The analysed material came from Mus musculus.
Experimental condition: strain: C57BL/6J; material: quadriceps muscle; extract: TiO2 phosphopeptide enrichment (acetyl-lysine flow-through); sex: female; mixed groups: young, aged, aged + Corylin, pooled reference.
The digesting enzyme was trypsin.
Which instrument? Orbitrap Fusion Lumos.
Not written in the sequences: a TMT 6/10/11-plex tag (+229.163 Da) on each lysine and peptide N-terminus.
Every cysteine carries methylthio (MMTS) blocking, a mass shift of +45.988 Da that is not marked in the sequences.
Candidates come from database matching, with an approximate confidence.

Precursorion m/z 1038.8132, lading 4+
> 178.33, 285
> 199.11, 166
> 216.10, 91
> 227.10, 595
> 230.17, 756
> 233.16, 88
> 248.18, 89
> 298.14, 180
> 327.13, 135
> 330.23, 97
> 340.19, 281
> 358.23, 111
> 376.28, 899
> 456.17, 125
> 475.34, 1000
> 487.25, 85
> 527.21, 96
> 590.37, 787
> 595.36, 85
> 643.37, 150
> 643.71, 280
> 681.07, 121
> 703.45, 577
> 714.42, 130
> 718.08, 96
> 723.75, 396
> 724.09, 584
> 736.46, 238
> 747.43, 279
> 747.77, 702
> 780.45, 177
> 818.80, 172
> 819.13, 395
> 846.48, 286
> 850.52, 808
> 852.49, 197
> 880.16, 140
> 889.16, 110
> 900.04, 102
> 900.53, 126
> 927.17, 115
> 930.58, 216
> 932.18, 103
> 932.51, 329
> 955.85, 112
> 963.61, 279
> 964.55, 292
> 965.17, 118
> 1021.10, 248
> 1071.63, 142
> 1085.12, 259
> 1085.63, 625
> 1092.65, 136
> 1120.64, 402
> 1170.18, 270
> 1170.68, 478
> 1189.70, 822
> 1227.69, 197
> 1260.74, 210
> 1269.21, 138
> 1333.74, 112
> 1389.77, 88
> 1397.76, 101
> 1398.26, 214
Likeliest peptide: QGASKPSKPTEEIQAVDT[Phospho]QEAPEIFLDVK
Chance of being right: 99%
Modifications: phosphorylation on T18; Molecular formula: C170[13C]16H304N39[15N]4O60P; Theoretical neutral mass: 4151.2214 Da; Error: +0.5 ppm; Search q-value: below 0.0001; Observed mass: 4151.224 Da
Identified fragments: 376.28 (y1 +K), 475.34 (y2 +V), 590.37 (y3 +D), 703.45 (y4 +L), 850.52 (y5 +F), 963.61 (y6 +I), 1092.65 (y7 +E), 1189.70 (y8 +P), 595.36 (y8++), 1260.74 (y9 +A), 1389.77 (y10 +E), 358.23 (b1 +Q), 930.58 (b5), 736.46 (b8++ +PSK), 900.04 (b11++ +PTE), 964.55 (b12++ +E), 643.37 (b12+++), 1021.10 (b13++ +I), 681.07 (b13+++), 1085.12 (b14++ +Q), 723.75 (b14+++), 1120.64 (b15++ +A), 747.43 (b15+++), 1170.18 (b16++ +V), 780.45 (b16+++), 1227.69 (b17++ +D), 818.80 (b17+++), 1269.21 (b18-H3PO4++), 1397.76 (b20-H3PO4++), 330.23 (a1), 199.11 (int(PT)), 216.10 (int(GAS)), 227.10 (int(PE)), 298.14 (int(EAP)), 340.19 (int(PEI)), 487.25 (int(PEIF)), 230.17 (whole tag), 643.71 (b12+++ M+1), 724.09 (b14+++ M+1), 747.77 (b15+++ M+1), 819.13 (b17+++ M+1), 900.53 (b11++ M+1), 1085.63 (b14++ M+1), 1170.68 (b16++ M+1), 1398.26 (b20-H3PO4++ M+1)